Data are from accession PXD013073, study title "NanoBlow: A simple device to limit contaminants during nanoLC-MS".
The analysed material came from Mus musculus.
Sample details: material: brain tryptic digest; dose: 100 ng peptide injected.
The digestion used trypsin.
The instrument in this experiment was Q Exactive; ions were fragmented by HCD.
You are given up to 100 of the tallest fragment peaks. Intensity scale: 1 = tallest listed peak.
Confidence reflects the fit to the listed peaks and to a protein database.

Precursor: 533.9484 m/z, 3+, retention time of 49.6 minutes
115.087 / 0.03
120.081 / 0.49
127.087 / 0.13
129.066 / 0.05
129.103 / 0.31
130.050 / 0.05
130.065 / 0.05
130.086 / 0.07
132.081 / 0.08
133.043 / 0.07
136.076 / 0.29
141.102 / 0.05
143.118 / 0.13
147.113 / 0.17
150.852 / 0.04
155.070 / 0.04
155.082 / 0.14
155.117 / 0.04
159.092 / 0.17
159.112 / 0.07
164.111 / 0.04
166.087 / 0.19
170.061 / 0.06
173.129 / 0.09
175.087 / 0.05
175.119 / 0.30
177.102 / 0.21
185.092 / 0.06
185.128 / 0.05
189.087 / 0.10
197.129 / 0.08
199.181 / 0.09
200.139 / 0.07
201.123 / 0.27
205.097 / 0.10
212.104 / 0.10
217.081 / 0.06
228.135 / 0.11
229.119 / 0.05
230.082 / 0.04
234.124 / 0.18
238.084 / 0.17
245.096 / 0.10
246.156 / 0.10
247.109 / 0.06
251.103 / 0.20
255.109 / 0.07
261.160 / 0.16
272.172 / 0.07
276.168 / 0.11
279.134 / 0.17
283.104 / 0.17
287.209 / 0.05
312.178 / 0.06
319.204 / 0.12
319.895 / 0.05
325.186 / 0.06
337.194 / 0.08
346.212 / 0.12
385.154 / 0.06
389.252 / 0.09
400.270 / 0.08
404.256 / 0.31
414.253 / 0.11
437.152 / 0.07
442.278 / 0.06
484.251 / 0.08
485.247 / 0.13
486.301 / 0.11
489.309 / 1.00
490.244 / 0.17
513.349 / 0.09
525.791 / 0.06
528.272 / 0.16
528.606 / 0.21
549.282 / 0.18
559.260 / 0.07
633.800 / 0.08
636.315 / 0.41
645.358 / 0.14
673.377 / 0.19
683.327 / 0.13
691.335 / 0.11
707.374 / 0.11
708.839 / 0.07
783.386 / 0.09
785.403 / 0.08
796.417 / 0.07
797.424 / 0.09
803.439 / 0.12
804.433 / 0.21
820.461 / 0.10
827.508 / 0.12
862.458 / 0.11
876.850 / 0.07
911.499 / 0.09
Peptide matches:
- WDRPQIMC[Carbamidomethyl]IKPR 90%
Chemical formula: C70H114N22O17S2
Calculated monoisotopic mass: 1598.8174 Da
Error: +3.7 ppm
Share of listed intensity explained: 16%
Bonds covered: 8 of 11
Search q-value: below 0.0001
Source protein: Neurocan core protein (Ncan, P55066)
Protein's organism: Mus musculus
Precursor neutral mass: 1598.823 Da
Residues the ladder does not order: D2-Q5
Matched peaks: [(175.119, "y1"), (528.606, "precursor-NH3+++ iso1"), (804.433, "y6"), (673.377, "y5"), (159.092, "Imm-W"), (528.272, "precursor-NH3+++"), (683.327, "b5"), (707.374, "y11++"), (513.349, "y4"), (400.270, "y3"), (337.194, "y5++"), (272.172, "y2"), (796.417, "b6"), (133.043, "Imm-C(cam)")]